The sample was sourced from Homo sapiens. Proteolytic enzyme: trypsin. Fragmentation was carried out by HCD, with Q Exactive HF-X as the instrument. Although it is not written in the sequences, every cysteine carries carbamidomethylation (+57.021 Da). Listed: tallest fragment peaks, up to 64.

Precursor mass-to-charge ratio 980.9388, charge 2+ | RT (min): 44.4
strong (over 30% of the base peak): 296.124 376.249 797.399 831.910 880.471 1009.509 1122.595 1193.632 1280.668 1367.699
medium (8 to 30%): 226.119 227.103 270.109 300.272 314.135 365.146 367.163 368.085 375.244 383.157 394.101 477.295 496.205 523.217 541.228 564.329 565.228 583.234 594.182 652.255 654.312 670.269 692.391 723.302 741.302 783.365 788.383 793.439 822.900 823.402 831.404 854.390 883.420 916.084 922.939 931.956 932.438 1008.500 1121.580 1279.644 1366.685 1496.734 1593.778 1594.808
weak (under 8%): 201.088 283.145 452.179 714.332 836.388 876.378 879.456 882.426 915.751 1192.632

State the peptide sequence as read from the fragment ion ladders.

The precursor ion (m/z 980.9388, charge 2+) has a neutral mass of 1959.863 Da.

y series | from C-terminus | start H2O + H+ (19.018):
y? 376.249: +357.231 = a gap of unknown composition
y? 477.295: +101.046 = T
y? 564.329: +87.034 = S
y? 692.391: +128.062 = Q
y? 793.439: +101.048 = T
y? 880.471: +87.032 = S
y? 1009.509: +129.038 = E
y? 1122.595: +113.086 = L/I
y? 1193.632: +71.037 = A
y? 1280.668: +87.036 = S
y? 1367.699: +87.031 = S
y? 1496.734: +129.035 = E
y? 1593.778: +97.044 = P
How far from the last y ion to MH+? 367.09 = a gap of unknown composition

We read the b series from the N-terminus, starting from a proton (1.007):
b2 201.088: +200.081 = a gap that fits A + E (order open)
b3 368.085: +166.997 = S(+79.97)
b5 594.182: +226.097 = a gap that fits E + P (order open)

From these steps alone: [200.081]S(+79.97)PESSALESTQST[357.231]. Read L as L or I.

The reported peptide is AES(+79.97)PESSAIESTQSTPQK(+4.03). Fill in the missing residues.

200.081 Da is AE, whose residues add up to 200.080.
357.231 Da is PQK(+4.03), whose residues add up to 357.231.
The peptide's calculated mass is 1959.861 Da.

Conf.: 99%
Marked peaks: 376.249: y_3 +PQK(+4.03), 477.295: y_4 +T, 564.329: y_5 +S, 692.391: y_6 +Q, 793.439: y_7 +T, 880.471: y_8 +S, 1009.509: y_9 +E, 1122.595: y_10 +I, 1193.632: y_11 +A, 1280.668: y_12 +S, 1367.699: y_13 +S, 1496.734: y_14 +E, 1593.778: y_15 +P, 797.399: y_15(2+), 201.088: b_2 +AE, 368.085: b_3 +S(+79.97), 594.182: b_5 +PE, 831.910: y_16-H3PO4(2+), 270.109: b_3-H3PO4, 367.163: b_4-H3PO4, 496.205: b_5-H3PO4, 583.234: b_6-H3PO4, 670.269: b_7-H3PO4, 741.302: b_8-H3PO4, 854.390: b_9-H3PO4, 931.956: precursor-H3PO4(2+), 226.119: PQ internal, 227.103: PE internal, 296.124: PES-H2O internal, 314.135: PES internal, 394.101: ES(+79.97)P internal